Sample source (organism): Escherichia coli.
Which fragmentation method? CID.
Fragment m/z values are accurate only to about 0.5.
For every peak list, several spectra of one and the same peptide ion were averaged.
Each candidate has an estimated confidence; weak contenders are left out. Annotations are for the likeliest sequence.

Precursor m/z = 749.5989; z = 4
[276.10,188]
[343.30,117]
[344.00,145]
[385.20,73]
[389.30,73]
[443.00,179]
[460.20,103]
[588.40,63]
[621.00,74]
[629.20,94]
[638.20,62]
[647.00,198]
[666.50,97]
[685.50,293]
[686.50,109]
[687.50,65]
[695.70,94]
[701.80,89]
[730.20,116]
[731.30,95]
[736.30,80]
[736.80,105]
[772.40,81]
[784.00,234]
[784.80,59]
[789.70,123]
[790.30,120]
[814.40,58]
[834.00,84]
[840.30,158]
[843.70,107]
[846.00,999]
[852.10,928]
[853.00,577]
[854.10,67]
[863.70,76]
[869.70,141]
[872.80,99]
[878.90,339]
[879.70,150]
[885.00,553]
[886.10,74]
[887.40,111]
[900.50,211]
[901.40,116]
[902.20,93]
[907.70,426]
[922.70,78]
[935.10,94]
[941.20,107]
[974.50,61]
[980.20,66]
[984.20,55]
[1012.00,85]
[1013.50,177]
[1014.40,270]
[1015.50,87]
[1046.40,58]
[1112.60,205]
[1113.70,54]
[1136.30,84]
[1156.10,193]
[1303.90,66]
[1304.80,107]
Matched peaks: y2 +TR at 276.10, y3 +I at 389.30, y4 +A at 460.20, y5 +Q at 588.40, y6 +P at 685.50, y6^2+ at 343.30, y7 +S at 772.40, y8 +D at 887.40, y9 +S at 974.50, y19^3+ at 701.80, y21^3+ +TY at 789.70, y23^3+ +VW at 885.00, b3 +DDI at 344.00, b4 +V at 443.00, b5 +W at 629.20, b6 +T at 730.20, b10 at 1136.30, b11^2+ +R at 647.00, b19^2+ at 1112.60, b20^2+ +S at 1156.10, b23^2+ +PQA at 1303.90, y23-H2O^3+ at 878.90, b12^2+ or y19-H2O^3+ at 695.70, y15^2+ or y22^3+ at 852.10, y6 isotope at 686.50
Proposed sequence: DDIVWTYSGVRPLC(cam)DDESDSPQAITR (very high, 99%)
Elemental formula: C127H195N35O47S
Monoisotopic mass: 2994.3665 Da
Protein: Aerobic glycerol-3-phosphate dehydrogenase (glpD, P13035)